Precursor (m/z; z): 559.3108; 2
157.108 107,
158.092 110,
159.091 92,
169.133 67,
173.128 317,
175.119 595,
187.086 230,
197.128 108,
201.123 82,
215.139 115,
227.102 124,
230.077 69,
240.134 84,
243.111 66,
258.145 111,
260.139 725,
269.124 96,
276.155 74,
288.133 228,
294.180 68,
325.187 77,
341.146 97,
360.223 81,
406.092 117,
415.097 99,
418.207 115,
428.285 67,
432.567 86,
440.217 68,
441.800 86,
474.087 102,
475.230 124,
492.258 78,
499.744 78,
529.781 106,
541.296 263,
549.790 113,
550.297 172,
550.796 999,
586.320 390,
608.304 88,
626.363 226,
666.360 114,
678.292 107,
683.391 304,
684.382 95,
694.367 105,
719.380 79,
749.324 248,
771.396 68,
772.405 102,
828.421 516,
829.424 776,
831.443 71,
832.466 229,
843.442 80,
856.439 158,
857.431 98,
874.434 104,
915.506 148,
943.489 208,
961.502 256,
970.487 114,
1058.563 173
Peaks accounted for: 175.12 (y1), 492.26 (y4), 719.38 (y6), 832.47 (y7), 961.50 (y8), 626.36 (b5), 683.39 (b6), 943.49 (b8), 157.11 (y1-H2O), 158.09 (y1-NH3), 418.21 (y3-NH3), 475.23 (y4-NH3), 269.12 (b2-NH3), 666.36 (b6-NH3), 915.51 (a8), 550.30 (prec-H2O++), 550.80 (prec-NH3++)
Candidates:
1. REIVQGPYR: 99%
Molecular formula: C49H80N16O14; Monoisotopic mass: 1116.6040 Da; Intensity explained: 35%; Backbone bonds with an ion: 6 of 8; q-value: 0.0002

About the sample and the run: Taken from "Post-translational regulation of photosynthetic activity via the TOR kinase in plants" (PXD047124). Derived from Nicotiana benthamiana. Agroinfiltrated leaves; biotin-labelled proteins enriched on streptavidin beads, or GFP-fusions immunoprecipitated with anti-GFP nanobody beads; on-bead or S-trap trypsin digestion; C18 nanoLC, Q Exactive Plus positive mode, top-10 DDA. The proteins underwent trypsin digestion. Note that fragmentation was by HCD.